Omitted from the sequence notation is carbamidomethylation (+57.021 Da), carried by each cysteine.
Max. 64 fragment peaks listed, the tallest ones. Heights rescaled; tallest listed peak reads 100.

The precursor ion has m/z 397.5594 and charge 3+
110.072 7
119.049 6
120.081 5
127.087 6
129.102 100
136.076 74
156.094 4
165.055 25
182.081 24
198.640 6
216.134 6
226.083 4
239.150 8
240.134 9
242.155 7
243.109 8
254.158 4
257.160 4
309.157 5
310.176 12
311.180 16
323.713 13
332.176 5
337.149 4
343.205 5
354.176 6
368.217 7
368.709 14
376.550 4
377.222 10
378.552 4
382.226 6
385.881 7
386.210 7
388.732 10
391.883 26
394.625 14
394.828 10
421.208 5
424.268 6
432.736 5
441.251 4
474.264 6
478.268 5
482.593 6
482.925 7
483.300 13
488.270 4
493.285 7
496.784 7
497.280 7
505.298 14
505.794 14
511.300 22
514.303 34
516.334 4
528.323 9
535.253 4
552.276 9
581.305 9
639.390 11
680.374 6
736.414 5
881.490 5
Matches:
  GPRLSKNQKY - 0.99
Precursor mass error: -0.3 ppm
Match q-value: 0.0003
Protein match: Myelin-associated oligodendrocyte basic protein (MOBP, Q13875)
Precursor neutral mass: 1189.656 Da
Termini: one end was not made by the enzyme
Identified fragments: 136.08 imm Y; 391.88 precursor-NH3+++; 182.08 y1+; 511.30 b5+; 311.18 b3+; 505.30 b9++; 368.71 b7-NH3++; 483.30 a5+; 310.18 y2+; 639.39 b6+; 377.22 b7++; 552.28 y4+; 243.11 int(NQ); 496.78 b9-NH3++; 493.29 b5-H2O+; 368.22 b7-H2O++; 680.37 y5+; 216.13 int(SK); 424.27 b4+; 127.09 a2+; 421.21 y3-NH3+; 736.41 b7-NH3+; 881.49 b8+; 332.18 y5-NH3++; 432.74 b8-NH3++; 535.25 y4-NH3+; 441.25 b8++; 378.55 y9+++; 156.09 b3++; 257.16 int(QK)

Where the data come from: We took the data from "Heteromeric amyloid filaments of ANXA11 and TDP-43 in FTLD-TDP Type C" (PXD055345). organism=Homo sapiens. Sample conditions: material: prefrontal cortex, sarkosyl-insoluble filament extract; clinical group: FTLD-TDP type C; extract: sarkosyl-insoluble, chymotrypsin digest; fraction: 5. The proteins underwent chymotrypsin digestion. Mass spectrometer: Q Exactive Plus. Fragmentation method: HCD.